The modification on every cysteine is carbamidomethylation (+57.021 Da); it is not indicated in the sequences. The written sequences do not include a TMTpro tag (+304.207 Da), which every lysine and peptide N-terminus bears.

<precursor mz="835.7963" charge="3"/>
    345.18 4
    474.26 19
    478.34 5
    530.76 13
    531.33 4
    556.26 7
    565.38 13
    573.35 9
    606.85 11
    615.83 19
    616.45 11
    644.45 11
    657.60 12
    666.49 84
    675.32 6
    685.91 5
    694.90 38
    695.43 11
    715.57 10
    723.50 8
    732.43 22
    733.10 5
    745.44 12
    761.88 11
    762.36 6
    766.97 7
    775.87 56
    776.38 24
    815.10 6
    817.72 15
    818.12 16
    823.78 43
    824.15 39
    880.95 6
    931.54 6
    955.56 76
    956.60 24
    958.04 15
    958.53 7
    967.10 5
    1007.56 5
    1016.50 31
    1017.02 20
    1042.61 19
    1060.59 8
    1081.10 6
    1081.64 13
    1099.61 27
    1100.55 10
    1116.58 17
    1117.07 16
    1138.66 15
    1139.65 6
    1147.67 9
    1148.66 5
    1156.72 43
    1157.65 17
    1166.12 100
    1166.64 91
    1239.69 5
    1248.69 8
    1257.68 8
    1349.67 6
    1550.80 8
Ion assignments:
345.18  y3
474.26  y4
478.34  y9++
556.26  y5-NH3
573.35  y5
616.45  b3
644.45  y6
694.90  b11-H2O++
715.57  b4
723.50  y15++ or b12-H2O++
732.43  b12++
745.44  y7
766.97  b13-H2O++
775.87  b13++
824.15  b14++
880.95  b15++
955.56  y9
956.60  y9 isotope
958.04  b17-H2O++
967.10  b17++
1007.56  b18-H2O++
1016.50  b18++
1042.61  y10
1060.59  b7
1081.10  b19++
1099.61  y11
1100.55  y11 isotope
1116.58  b20++
1138.66  y12-H2O
1147.67  b8
1148.66  b8 isotope
1156.72  y12
1157.65  y12 isotope
1166.12  b21++
1239.69  y13-H2O
1248.69  b9
1257.68  y13
1349.67  b10
1550.80  b13
Best match: VLVVEDTSTTGGSPLTAVEAVR 99%
Chemical formula: C102[13C]7H186N26[15N]2O38
Intensity explained: 61%
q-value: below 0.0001
Protein: Orotate phosphoribosyltransferase (pyrE, A0A291QC38)
Order not shown by the fragments: V1-V3, E5-T7

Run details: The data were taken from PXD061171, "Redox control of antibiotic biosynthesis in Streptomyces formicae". Source species: Streptomyces formicae. Conditions of this sample: material: whole-cell biomass; medium: SFM agar; time: 5 days growth. Protease for the digest: trypsin. Spectra were recorded on Orbitrap Eclipse using CID fragmentation. Fragments were measured at unit resolution, so match them within 0.5 m/z.